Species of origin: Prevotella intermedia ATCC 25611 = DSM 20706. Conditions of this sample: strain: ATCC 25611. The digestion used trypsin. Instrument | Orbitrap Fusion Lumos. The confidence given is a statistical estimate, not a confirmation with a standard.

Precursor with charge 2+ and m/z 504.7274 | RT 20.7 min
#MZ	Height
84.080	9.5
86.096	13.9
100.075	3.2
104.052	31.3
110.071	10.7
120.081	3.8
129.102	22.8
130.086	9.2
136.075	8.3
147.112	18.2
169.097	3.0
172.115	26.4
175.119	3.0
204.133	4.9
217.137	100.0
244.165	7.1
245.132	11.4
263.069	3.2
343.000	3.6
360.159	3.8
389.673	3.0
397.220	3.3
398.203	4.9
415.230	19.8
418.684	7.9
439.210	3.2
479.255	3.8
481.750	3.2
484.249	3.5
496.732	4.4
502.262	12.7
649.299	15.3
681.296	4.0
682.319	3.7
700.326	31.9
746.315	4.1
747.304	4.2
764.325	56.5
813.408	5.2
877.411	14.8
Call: MIDM[Oxidation]SPNGK (prob. 0.99)
Modifications: oxidation on M4; Formula: C40H69N11O15S2; Monoisotopic mass: 1007.4416 Da; Precursor mass error: -1.3 ppm; Bond coverage: 7 of 8; Observed mass: 1007.440 Da
Peak labels: [(147.112, "y1"), (204.133, "y2"), (415.230, "y4"), (502.262, "y5"), (649.299, "y6"), (764.325, "y7"), (877.411, "y8"), (439.210, "y8²⁺"), (245.132, "b2"), (360.159, "b3"), (129.102, "y1-H2O"), (130.086, "y1-NH3"), (397.220, "y4-H2O"), (398.203, "y4-NH3"), (484.249, "y5-H2O"), (700.326, "y7-CH4SO"), (746.315, "y7-H2O"), (747.304, "y7-NH3"), (813.408, "y8-CH4SO"), (217.137, "a2"), (263.069, "int DM[Oxidation]"), (84.080, "K-NH3 immonium"), (86.096, "L/I immonium"), (104.052, "M immonium")]